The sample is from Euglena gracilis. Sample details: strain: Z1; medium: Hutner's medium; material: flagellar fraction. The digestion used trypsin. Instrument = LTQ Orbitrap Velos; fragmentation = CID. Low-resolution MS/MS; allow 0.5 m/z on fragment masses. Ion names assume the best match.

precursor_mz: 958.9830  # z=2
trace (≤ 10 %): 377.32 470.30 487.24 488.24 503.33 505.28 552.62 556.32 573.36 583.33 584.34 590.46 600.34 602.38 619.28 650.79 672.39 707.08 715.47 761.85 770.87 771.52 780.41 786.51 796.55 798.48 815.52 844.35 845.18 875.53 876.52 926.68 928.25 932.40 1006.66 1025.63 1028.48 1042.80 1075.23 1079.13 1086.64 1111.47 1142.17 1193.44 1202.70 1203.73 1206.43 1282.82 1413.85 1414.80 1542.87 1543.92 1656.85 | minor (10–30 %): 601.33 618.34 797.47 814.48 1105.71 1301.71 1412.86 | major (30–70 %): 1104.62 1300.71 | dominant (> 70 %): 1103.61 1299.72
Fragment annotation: 377.32 is b3 | 470.30 is y5-H2O | 487.24 is b4-H2O | 488.24 is b4-NH3 | 505.28 is b4 | 583.33 is y6-H2O | 584.34 is y6-NH3 | 590.46 is a5 | 600.34 is b5-H2O | 601.33 is b5-NH3 | 602.38 is b5-NH3 M+1 | 618.34 is b5 | 619.28 is b5 M+1 | 707.08 is y13++ | 770.87 is y14++ | 786.51 is a7 | 796.55 is b7-H2O | 797.47 is b7-NH3 | 798.48 is b7-NH3 M+1 | 814.48 is b7 | 815.52 is b7 M+1 | 875.53 is y8 | 876.52 is y8 M+1 | 1006.66 is y9 | 1025.63 is b9-NH3 | 1086.64 is y10-NH3 | 1103.61 is y10 | 1104.62 is y10 M+1 | 1299.72 is y12 | 1300.71 is y12 M+1 | 1412.86 is y13 | 1413.85 is y13 M+1 | 1542.87 is b13 | 1543.92 is b13 M+1 | 1656.85 is b14
Possible peptides:
  DNFQLPVPMC[+57.0215]NIINGGK	0.90
PTMs: carbamidomethylation on C10
Chemical formula: C83H133N23O25S2
Monoisotopic mass: 1915.9284 Da
Precursor mass error: +12.0 ppm
Bonds covered: 8 of 16
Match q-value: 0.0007